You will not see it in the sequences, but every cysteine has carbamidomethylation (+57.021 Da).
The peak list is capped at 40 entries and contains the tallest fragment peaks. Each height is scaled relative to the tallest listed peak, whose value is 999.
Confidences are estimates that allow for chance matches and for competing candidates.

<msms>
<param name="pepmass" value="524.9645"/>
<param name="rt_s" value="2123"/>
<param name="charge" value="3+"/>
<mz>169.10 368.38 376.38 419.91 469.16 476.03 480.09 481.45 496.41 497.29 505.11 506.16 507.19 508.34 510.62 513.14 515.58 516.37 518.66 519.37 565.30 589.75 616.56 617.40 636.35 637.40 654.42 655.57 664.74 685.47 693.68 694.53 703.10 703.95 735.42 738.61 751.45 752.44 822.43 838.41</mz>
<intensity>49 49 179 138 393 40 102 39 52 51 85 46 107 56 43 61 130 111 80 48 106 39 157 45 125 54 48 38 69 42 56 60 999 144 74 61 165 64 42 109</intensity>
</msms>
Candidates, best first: {"PAPEGIAVSPLSLHGK": "very high, 99%"}
Formula: C71H117N19O21
Explained intensity: 62%
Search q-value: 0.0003
Neutral mass: 1571.872 Da
Termini: one end was not made by the enzyme
Peak labels: b2 (169.10) | b8 2+ (368.38) | y7 2+ (376.38) | y8 2+ (419.91) | y9 2+ or y14 3+ (469.16) | y10 2+ (505.11) | b6 (565.30) | y12 2+ (589.75) | b7 (636.35) | b14 2+ (685.47) | y14 2+ (703.10) | b8 (735.42) | y15 2+ (738.61) | y7 (751.45) | y7 iso1 (752.44) | b9 (822.43) | y8 (838.41)

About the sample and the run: Recorded for this sample: run type: standard; material: synthetic tryptic peptide pool. For these measurements the instrument was Orbitrap Fusion ETD and fragmentation was done by CID. Fragment tolerance: 0.5 m/z. Sample: chemically synthesised peptides.